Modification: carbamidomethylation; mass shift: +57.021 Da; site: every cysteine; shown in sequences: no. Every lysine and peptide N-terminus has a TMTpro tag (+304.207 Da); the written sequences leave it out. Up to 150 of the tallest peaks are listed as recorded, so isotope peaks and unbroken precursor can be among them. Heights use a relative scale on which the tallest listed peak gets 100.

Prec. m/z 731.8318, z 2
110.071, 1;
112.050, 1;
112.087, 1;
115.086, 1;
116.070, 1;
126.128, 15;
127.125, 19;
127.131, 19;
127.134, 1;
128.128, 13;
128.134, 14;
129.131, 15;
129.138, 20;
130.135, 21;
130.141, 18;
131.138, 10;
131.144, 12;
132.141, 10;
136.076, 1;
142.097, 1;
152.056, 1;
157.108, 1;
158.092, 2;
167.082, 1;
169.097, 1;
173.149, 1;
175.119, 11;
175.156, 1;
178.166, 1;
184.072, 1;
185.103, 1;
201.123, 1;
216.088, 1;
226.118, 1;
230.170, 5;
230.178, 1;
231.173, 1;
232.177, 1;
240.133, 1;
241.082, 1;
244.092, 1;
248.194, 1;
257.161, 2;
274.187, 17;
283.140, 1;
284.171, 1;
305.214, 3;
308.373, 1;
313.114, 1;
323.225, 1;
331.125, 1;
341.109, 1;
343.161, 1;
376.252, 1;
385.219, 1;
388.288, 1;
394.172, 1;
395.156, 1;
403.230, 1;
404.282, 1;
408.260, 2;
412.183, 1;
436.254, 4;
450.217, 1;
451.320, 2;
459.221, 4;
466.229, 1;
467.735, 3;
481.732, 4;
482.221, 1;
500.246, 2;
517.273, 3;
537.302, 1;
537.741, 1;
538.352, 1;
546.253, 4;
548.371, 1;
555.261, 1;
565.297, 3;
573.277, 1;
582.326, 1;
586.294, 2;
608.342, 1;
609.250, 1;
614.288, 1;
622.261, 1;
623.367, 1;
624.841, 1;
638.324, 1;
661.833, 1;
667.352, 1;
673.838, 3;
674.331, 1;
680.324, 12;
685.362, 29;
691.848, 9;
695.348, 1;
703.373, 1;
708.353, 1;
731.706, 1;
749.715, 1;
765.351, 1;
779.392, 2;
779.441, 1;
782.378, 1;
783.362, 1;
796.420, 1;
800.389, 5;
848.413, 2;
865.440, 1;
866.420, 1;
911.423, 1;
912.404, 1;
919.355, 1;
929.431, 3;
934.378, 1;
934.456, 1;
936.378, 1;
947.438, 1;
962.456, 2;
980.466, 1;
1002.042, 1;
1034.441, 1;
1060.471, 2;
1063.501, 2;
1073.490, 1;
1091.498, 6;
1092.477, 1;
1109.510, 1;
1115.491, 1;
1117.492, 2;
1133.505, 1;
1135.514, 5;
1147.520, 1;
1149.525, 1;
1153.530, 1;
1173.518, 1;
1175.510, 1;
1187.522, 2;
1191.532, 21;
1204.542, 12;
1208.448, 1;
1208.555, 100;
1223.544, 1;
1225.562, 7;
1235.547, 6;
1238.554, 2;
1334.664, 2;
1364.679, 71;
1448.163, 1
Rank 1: MEDVS(+79.97)NEVR
Certainty: almost certain
Also possible: none found
Molecular formula: C50[13C]7H97N14[15N]2O24PS
Error: -0.3 ppm
Matched intensity: 49%
Bonds covered: 8 of 8
Protein: Versican core protein (Vcan, E9PYH0)
Residues: 2277-2285
Residues whose order the peaks leave open: none
Fragment assignments: 685.362 is y6-H3PO4+ | 130.135 is reporter ion | 129.138 is reporter ion | 127.125 is reporter ion | 127.131 is reporter ion | 130.141 is reporter ion | 274.187 is y2+ | 129.131 is reporter ion | 126.128 is reporter ion | 128.134 is reporter ion | 128.128 is reporter ion | 680.324 is b3+ | 131.144 is reporter ion | 175.119 is y1+ | 131.138 is reporter ion | 132.141 is reporter ion | 1091.498 is b7-H3PO4+ | 800.389 is y7-H3PO4+ | 436.254 is b1+ | 517.273 is y4+ | 565.297 is b2+ | 305.214 is whole tag | 929.431 is y8-H3PO4+ | 962.456 is b6-H3PO4+ | 586.294 is y5-H3PO4+ | 158.092 is y1-NH3+ | 779.392 is b4+ | 500.246 is y4-NH3+ | 848.413 is b5-H3PO4+ | 257.161 is y2-NH3+ | 408.260 is a1+ | 403.230 is y3+ | 385.219 is y3-H2O+ | 537.302 is a2+ | 112.087 is imm. R-NH3 | 343.161 is internal NEV | 127.134 is reporter ion | 157.108 is y1-H2O+

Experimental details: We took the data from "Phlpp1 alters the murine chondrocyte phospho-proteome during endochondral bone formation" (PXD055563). The biological material was derived from Mus musculus. The sample: material: chondrocytes; extract: phosphopeptide enriched (Fe-NTA); fraction: 03. Proteolytic enzyme: trypsin. Mass spectrometer: Orbitrap Fusion Lumos.